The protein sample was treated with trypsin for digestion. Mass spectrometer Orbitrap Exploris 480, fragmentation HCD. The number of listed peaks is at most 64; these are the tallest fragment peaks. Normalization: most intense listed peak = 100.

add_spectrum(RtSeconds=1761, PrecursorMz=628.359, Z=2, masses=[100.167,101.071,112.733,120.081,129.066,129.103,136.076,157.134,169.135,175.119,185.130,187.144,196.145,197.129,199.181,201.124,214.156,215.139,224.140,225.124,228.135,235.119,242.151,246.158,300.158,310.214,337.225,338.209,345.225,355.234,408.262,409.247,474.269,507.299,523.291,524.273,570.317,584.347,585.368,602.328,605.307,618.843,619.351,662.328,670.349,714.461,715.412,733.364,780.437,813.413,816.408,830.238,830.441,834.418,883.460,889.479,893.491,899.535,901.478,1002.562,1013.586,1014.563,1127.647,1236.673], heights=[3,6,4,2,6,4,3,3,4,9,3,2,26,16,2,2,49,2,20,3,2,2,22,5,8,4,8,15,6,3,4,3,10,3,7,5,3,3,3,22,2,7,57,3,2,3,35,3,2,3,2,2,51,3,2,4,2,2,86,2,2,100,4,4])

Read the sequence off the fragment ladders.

The neutral mass calculated from the precursor m/z 628.359 and charge 2+ is 1254.703 Da.

Here is the y series, read from the C-terminus and starting from water plus a proton (19.018):
y1 175.119: +156.101 = R
y2 246.158: +71.039 = A
y3 345.225: +99.067 = V
y4 474.269: +129.044 = E
y5 602.328: +128.059 = Q
y6 715.412: +113.084 = L/I
y7 830.441: +115.029 = D
y8 901.478: +71.037 = A
y9 1014.563: +113.085 = L/I
y10 1127.647: +113.084 = L/I
MH+ - last y ion: 128.06 = Q

b series, N-terminal residue first, counted from a proton (1.007):
b2 242.151: +241.144 = tentatively L/I + Q, order unknown
b3 355.234: +113.083 = L/I

Match = QIIADLQEVAR, mass (calc.) = 1254.693 Da. The mass differences alone cannot distinguish L from I.

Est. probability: 99%
Peak labels:
101.071  a1
157.134  int(IA-28)
175.119  y1
185.130  int(IA)
214.156  a2
224.140  b2-18
225.124  b2-17
242.151  b2
246.158  y2
300.158  int(IAD)
337.225  b3-18
338.209  b3-17
345.225  y3
355.234  b3
408.262  b4-18
409.247  b4-17
474.269  y4
523.291  b5-18
524.273  b5-17
602.328  y5
619.351  parent-18^2
715.412  y6
813.413  y7-17
830.441  y7
883.460  y8-18
901.478  y8
1014.563  y9
1127.647  y10
Likely interfering peptide: RGDYLGATVQVIPHITNEIKER [z=4] - b5 605.307, b6 662.328, b7 733.364, b8 834.418, y7 889.479, y8 1002.562, y10 1236.673